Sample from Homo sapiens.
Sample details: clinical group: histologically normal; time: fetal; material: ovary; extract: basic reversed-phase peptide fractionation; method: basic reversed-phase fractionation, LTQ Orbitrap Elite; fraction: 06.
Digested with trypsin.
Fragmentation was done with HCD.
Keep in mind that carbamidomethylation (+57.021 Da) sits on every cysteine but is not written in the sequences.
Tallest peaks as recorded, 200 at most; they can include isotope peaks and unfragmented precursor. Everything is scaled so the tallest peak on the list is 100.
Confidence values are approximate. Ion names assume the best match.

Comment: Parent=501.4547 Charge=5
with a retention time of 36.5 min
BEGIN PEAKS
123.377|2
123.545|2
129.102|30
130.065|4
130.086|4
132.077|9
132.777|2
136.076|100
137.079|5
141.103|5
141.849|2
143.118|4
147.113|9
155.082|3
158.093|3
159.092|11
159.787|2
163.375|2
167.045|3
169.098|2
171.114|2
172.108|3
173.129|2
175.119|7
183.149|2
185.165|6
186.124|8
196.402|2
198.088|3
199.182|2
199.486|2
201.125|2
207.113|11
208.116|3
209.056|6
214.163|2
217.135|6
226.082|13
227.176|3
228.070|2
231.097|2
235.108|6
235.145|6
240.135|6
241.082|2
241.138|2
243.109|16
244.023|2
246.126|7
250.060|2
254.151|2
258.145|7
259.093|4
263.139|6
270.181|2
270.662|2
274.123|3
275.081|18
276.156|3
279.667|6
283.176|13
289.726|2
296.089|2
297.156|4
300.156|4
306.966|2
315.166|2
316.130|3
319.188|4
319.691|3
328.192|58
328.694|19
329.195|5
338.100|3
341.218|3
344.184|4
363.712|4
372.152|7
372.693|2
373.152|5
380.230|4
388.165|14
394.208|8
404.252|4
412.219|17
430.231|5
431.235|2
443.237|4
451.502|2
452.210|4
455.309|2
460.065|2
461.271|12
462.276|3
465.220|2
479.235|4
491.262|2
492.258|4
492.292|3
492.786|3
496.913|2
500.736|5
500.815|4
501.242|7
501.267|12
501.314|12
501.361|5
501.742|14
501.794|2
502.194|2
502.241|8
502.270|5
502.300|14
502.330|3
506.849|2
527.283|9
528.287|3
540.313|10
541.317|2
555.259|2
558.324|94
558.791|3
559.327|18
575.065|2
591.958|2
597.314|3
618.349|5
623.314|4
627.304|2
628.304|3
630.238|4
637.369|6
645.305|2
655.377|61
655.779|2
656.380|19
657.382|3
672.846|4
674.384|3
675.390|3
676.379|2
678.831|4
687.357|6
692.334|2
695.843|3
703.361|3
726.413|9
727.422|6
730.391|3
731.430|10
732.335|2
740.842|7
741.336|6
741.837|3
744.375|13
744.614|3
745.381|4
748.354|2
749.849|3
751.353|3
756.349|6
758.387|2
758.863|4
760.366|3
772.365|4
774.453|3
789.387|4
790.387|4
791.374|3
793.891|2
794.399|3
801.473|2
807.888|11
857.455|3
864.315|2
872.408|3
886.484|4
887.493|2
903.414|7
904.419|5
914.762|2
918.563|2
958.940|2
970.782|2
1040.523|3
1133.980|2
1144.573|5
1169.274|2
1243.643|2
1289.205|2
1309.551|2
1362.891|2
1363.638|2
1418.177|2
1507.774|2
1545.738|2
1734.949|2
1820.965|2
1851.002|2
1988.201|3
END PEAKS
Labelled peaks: y1-H2O at 129.102; y1-NH3 at 130.086; immonium Y at 136.076; immonium Y M+1 at 137.079; internal AP-CO at 141.103; internal GL-CO at 143.118; y1 at 147.113; internal PG at 155.082; immonium W at 159.092; internal AP at 169.098; internal GL at 171.114; internal GK at 186.124; internal YA-CO at 207.113; internal YA-CO M+1 at 208.116; b2-NH3 at 226.082; internal EE-CO at 231.097; internal YA at 235.108; internal VY-CO at 235.145; internal EE-H2O at 241.082; b2 at 243.109; y2-H2O at 258.145; internal EE at 259.093; internal VY at 263.139; internal GLV at 270.181; y5-H2O++ at 270.662; y2 at 276.156; y5++ at 279.667; internal PGK at 283.176; internal GKE-H2O at 297.156; internal EGL at 300.156; internal GKE at 315.166; internal WE at 316.130; y6-H2O++ at 319.188; y6-H2O++ M+1 at 319.691; y6++ at 328.192; y6++ M+1 at 328.694; y6++ M+2 at 329.195; y7++ at 363.712; b3 at 372.152; internal WEG at 373.152; internal PPGK at 380.230; y3 at 404.252; internal PGKE at 412.219; y4 at 461.271; y4 M+1 at 462.276; internal GKWE at 501.242; y5-H2O at 540.313; y5-H2O M+1 at 541.317; y5 at 558.324; y5 M+1 at 559.327; b5 at 630.238; y6-H2O at 637.369; y6 at 655.377; y6 M+1 at 656.380; y6 M+2 at 657.382; y7 at 726.413; y7 M+1 at 727.422; b13-NH3++ at 749.849; b14++ at 807.888
Likeliest peptide: NQEEEKSGKWEGLVYAPPGKEK, probability 99%
Mods: none | Elemental formula: C111H171N29O37 | Error: -0.8 ppm | Matched intensity: 57% | Organism: Homo sapiens | Observed mass: 2502.237 Da | Stretches of unproven order: N1-Q2, K6-V14